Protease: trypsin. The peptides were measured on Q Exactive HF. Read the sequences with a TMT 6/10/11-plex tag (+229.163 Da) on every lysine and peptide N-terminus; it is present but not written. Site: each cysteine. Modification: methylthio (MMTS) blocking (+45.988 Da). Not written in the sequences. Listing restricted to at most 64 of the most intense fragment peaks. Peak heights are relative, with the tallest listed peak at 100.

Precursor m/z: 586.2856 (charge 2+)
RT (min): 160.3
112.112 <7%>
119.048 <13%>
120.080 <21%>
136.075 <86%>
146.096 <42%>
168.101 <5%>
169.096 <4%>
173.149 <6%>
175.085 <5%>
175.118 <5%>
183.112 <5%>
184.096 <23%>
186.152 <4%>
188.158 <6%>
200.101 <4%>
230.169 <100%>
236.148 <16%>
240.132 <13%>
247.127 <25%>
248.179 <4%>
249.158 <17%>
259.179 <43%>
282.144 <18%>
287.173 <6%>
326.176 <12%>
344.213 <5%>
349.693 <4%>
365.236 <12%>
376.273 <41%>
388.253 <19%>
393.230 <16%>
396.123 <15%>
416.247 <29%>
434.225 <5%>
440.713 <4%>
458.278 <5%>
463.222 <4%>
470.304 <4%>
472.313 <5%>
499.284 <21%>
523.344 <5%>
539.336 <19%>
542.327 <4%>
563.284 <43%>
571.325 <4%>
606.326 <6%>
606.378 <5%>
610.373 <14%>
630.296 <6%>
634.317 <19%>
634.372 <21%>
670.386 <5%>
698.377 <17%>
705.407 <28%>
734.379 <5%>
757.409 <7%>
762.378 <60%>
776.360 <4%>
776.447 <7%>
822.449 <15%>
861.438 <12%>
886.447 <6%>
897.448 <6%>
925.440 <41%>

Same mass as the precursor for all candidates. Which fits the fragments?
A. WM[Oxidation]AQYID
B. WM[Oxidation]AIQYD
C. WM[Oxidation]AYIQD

(A)
Matched b and y ion counts: 6 for A, 3 for B and 3 for C.

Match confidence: 0.98
Assignments:
m/z 136.08: imm Y
m/z 230.17: intact tag
m/z 247.13: y2+
m/z 388.25: a1+
m/z 416.25: b1+
m/z 499.28: b2-CH4SO+
m/z 563.28: b2+
m/z 606.33: a3+
m/z 634.32: b3+
m/z 698.38: b4-CH4SO+
m/z 734.38: a4+
m/z 762.38: b4+
m/z 861.44: b5-CH4SO+
m/z 897.45: a5+
m/z 925.44: b5+